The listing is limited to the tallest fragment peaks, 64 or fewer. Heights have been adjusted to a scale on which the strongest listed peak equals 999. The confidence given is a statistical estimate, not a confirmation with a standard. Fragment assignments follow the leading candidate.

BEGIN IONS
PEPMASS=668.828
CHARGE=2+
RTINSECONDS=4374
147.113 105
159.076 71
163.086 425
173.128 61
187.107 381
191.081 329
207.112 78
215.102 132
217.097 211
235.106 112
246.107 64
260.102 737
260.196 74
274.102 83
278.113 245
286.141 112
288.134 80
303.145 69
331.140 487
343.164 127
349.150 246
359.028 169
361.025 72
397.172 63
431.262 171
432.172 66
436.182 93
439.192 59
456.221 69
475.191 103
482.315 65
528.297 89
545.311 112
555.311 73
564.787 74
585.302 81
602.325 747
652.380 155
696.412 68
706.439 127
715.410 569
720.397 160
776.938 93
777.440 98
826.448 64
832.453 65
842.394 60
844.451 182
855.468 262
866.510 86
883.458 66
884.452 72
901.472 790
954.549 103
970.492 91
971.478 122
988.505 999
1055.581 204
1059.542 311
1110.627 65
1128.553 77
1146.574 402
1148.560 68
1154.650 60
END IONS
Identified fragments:
988.505  y10
901.472  y9
602.325  y6
260.102  b2-18
715.410  y7
331.140  b3-18
163.086  a1
1146.574  y12
191.081  b1
1059.542  y11
349.150  b3
278.113  b2
844.451  y8
431.262  y4
971.478  y10-17
147.113  y1
475.191  b5-18
436.182  b4
970.492  y10-18
274.102  int. SGE
585.302  y6-17
1128.553  y12-18
260.196  y2
564.787  y12-18^2
884.452  y9-17
159.076  int. SA
883.458  y9-18
826.448  y8-18
246.107  int. SAS
Call: [+43.0058]-FSASGELGNGNIK
ID confidence: 99%
Mods: carbamylation on the N-terminus
Formula: C56H89N17O21
Monoisotopic mass: 1335.6419 Da
Matched intensity: 67%
Bonds covered: 10 of 12
Protein match: Proliferating cell nuclear antigen (PCNA, P12004)

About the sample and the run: This one is from Homo sapiens. The study asks how much of the proteome change seen in cell-cycle-arrested human NB4 myeloid leukemia cells reflects arrest-specific stress rather than normal cell cycle regulation. Cells were arrested in G0/G1 by serum starvation, in S phase by hydroxyurea or in G2 by the CDK1 inhibitor RO-3306, in triplicate. Label-free proteomes were compared with each other and with an earlier elutriation dataset. Sample conditions: strain: NB4; material: cells; medium: RPMI-1640; method: label-free nanoLC-MS/MS, Q Exactive, Top10 HCD. Digestion enzyme: trypsin. Note that fragmentation was by HCD.